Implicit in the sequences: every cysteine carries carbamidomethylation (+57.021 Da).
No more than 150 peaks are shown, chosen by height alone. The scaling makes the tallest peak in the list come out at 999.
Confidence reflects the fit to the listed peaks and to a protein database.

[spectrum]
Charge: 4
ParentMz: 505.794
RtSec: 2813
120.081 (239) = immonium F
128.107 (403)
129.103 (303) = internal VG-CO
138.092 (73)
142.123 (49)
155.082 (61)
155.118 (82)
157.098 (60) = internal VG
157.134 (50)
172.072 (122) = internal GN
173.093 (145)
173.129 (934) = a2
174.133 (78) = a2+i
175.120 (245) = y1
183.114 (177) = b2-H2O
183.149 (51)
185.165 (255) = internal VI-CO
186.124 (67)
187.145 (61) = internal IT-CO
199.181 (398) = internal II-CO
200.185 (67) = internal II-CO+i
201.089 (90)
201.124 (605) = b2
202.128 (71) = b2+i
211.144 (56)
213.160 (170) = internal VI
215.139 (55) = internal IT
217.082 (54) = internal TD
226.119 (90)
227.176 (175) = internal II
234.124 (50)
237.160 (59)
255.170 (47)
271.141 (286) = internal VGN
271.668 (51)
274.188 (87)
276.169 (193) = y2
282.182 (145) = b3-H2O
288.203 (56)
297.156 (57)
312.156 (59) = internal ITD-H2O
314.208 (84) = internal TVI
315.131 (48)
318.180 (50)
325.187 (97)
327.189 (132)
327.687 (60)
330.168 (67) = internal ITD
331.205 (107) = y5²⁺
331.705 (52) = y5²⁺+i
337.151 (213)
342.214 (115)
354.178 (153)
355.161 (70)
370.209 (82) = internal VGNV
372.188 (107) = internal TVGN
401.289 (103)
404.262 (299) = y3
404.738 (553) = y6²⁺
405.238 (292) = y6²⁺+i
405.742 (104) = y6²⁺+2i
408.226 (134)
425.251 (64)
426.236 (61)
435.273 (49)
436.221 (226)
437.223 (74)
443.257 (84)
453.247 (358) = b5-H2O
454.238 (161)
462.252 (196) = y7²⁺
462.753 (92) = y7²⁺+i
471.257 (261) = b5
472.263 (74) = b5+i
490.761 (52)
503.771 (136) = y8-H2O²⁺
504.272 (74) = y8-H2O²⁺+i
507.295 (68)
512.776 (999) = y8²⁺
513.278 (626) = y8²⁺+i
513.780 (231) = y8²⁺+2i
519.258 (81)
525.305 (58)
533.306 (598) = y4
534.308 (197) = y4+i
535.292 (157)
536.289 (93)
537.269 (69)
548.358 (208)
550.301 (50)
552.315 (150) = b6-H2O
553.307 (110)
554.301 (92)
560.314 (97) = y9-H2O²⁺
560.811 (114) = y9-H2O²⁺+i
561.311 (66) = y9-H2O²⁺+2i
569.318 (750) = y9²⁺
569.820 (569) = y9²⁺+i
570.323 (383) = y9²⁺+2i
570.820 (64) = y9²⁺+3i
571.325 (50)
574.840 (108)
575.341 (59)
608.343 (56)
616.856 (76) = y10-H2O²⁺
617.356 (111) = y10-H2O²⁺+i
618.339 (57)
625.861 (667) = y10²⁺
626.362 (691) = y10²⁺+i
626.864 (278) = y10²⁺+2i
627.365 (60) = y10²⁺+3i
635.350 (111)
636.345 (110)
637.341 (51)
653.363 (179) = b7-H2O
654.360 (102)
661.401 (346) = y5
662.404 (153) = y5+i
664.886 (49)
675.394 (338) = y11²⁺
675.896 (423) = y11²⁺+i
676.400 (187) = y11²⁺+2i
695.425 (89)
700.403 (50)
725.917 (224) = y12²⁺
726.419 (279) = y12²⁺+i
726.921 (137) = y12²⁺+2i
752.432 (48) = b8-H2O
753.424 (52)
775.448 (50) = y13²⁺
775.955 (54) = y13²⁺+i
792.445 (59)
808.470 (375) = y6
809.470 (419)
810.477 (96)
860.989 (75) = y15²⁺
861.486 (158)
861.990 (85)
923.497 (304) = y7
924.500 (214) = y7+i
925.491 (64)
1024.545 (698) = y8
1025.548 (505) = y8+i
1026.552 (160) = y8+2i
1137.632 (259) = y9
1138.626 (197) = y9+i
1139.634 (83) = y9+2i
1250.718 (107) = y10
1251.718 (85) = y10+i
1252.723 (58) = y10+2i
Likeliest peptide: VTVGNVTVIITDFKEKTR
Assignment confidence: confident
Chemical formula: C90H154N24O28 | Cleavages seen: 15 of 17 | Protein: RING1 and YY1-binding protein (RYBP, Q8N488) | Precursor neutral mass: 2019.147 Da

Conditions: The sample comes from Homo sapiens. Dissociation method: HCD.